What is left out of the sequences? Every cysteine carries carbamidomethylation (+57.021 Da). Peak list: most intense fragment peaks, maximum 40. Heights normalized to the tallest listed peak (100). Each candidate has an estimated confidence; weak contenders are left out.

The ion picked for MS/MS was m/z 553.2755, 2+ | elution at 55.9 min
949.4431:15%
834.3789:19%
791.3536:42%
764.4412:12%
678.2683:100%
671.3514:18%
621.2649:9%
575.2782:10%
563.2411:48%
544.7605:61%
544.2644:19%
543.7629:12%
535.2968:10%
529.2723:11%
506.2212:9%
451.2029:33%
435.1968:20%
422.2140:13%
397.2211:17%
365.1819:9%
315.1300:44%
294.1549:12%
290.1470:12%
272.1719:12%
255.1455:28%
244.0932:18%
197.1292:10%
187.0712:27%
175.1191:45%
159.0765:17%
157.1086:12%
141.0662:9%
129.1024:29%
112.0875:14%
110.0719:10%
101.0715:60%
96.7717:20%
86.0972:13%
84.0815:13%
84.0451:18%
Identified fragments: [(84.0451, "E-H2O immonium"), (112.0875, "R-NH3 immonium"), (157.1086, "y1-H2O"), (175.1191, "y1"), (255.1455, "y2-NH3"), (272.1719, "y2"), (435.1968, "b3"), (544.2644, "p-H2O^2+"), (544.7605, "p-NH3^2+"), (621.2649, "b5"), (671.3514, "y6"), (834.3789, "b7"), (949.4431, "y8")]
Sequence: RYDGEVNPR, 99%
Modifications: none
Calculated mass: 1104.5312 Da
Mass error: +4.7 ppm
Order not shown by the fragments: Y2-D3, G4-E5, V6-N7

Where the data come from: The peptides result from digestion with trypsin. MS instrument: Q Exactive | fragmentation: HCD.